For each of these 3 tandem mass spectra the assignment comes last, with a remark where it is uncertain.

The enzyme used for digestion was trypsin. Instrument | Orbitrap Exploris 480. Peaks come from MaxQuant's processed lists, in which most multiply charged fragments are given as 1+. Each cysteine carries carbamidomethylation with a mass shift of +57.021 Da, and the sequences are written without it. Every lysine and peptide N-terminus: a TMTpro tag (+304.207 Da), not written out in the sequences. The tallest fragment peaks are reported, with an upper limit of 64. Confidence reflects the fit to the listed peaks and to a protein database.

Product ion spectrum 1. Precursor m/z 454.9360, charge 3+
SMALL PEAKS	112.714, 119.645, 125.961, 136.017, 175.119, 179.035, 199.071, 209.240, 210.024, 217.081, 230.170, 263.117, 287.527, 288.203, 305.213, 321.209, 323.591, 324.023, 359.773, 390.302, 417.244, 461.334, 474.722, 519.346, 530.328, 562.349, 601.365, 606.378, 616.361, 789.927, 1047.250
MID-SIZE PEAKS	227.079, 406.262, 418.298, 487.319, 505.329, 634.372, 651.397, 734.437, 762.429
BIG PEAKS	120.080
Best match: TLDQALEIR
Match probability: 0.99
PTMs: only the fixed ones | Calculated mass: 1361.7839 Da | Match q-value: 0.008
Fragment ions: 175.119 [y1], 288.203 [y2], 305.213 [tag ion], 406.262 [b1], 417.244 [y3], 519.346 [b2], 530.328 [y4], 601.365 [y5], 606.378 [a3], 616.361 [b3-H2O], 634.372 [b3], 734.437 [a4], 762.429 [b4]

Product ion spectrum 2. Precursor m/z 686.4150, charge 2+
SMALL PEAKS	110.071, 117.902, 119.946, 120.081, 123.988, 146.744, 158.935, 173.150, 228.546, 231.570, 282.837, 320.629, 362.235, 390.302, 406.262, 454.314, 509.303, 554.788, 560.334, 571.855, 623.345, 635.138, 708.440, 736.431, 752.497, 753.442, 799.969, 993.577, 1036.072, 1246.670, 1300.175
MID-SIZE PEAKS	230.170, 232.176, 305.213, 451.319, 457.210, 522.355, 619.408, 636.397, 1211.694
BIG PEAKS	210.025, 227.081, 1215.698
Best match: GFNLNAK
Match probability: 0.80
Fragment ions: 120.081 [imm. F], 305.213 [tag ion], 362.235 [b1], 451.319 [y1], 509.303 [b2], 522.355 [y2], 623.345 [b3], 636.397 [y3], 736.431 [b4]

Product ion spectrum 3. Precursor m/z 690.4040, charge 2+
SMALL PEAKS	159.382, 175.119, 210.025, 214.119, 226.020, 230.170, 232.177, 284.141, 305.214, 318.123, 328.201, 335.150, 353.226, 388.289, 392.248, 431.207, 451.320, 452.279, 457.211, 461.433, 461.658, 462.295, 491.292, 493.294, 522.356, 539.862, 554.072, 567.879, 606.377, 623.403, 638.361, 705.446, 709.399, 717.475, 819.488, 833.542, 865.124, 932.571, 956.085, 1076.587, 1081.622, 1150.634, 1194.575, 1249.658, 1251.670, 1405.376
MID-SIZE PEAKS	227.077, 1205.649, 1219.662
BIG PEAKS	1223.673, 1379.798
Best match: STLVNLICR
Match probability: 0.90
PTMs: only the fixed ones | Calculated mass: 1378.7927 Da | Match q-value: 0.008
Fragment ions: 175.119 [y1], 305.214 [tag ion], 318.123 [y2-NH3], 335.150 [y2], 392.248 [b1], 431.207 [y3-NH3], 493.294 [b2], 606.377 [b3], 705.446 [b4], 819.488 [b5], 932.571 [b6], 1379.798 [precursor]